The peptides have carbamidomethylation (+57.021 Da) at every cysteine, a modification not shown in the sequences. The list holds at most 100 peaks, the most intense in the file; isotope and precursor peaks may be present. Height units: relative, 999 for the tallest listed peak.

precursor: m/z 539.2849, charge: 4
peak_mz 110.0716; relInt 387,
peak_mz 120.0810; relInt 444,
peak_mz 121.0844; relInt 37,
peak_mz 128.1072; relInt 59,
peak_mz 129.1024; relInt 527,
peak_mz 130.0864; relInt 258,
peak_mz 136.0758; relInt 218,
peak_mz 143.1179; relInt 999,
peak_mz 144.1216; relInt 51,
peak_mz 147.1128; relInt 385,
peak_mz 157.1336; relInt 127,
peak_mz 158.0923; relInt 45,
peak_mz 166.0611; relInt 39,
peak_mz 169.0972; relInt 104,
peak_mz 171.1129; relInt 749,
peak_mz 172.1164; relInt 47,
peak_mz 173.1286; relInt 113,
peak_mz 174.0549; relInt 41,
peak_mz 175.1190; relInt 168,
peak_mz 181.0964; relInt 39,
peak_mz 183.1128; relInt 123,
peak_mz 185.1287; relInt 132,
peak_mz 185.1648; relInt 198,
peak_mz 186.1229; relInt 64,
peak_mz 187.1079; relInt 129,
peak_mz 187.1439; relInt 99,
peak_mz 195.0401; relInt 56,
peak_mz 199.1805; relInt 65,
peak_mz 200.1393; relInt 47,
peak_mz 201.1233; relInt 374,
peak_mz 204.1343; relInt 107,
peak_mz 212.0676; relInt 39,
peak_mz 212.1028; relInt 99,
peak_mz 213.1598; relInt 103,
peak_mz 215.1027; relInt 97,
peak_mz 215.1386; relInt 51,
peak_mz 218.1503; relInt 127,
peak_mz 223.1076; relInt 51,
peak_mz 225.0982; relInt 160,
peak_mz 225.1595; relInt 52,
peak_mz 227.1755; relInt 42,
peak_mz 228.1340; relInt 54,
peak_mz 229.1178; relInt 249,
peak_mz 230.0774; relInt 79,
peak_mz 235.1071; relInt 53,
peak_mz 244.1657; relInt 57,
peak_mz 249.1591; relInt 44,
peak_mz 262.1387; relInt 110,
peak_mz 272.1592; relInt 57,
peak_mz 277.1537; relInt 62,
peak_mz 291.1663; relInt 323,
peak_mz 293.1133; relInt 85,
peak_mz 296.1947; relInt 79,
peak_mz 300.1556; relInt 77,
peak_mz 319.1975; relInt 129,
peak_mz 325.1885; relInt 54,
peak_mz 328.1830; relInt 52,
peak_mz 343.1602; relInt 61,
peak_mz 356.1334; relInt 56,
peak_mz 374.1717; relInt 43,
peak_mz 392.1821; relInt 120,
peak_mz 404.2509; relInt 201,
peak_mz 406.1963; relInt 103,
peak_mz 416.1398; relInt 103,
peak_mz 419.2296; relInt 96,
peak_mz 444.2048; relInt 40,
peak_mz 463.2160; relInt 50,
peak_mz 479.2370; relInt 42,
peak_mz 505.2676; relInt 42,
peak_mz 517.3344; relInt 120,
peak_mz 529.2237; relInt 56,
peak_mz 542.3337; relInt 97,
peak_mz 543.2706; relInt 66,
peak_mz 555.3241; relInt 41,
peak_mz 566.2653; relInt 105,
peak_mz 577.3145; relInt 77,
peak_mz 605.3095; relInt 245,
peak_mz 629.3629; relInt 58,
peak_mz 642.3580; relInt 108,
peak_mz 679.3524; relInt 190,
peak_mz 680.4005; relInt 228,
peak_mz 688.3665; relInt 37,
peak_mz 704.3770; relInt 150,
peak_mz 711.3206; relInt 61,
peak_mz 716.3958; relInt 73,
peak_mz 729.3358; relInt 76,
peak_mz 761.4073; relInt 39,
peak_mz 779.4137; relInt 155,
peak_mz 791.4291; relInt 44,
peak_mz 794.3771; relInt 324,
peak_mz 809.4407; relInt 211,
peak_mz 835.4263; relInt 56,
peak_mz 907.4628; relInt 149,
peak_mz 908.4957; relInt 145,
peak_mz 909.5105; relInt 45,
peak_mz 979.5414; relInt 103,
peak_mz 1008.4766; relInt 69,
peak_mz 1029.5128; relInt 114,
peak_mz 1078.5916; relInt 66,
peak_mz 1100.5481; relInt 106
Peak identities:
110.0716,imm. H
129.1024,y1-H2O
130.0864,y1-NH3
136.0758,imm. Y
147.1128,y1
173.1286,a2
183.1128,b2-H2O
200.1393,y2-H2O
201.1233,b2
218.1503,y2
272.1592,int LAS
296.1947,b3-H2O
300.1556,int ADI
319.1975,y3
343.1602,int LND
416.1398,int NDAD
543.2706,b5
555.3241,y5
642.3580,y6
729.3358,b7
761.4073,y7-H2O
779.4137,y7
1029.5128,y9
1100.5481,y10
ID: VTLNDADIVLASYHSHVTAK (confident)
Modified residues: none; Molecular formula: C95H152N26O31; Calculated mass: 2153.1117 Da; Precursor error: -0.6 ppm; Backbone bonds with an ion: 11 of 19; Measured neutral mass: 2153.110 Da

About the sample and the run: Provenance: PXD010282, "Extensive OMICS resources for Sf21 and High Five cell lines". The study's record names Spodoptera frugiperda and Trichoplusia ni. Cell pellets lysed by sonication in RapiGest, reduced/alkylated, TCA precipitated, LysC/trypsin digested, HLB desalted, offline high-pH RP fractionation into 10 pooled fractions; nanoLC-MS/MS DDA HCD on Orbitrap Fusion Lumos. Digestion: trypsin. Fragments with a clear isotope pattern were recalculated as singly charged ions.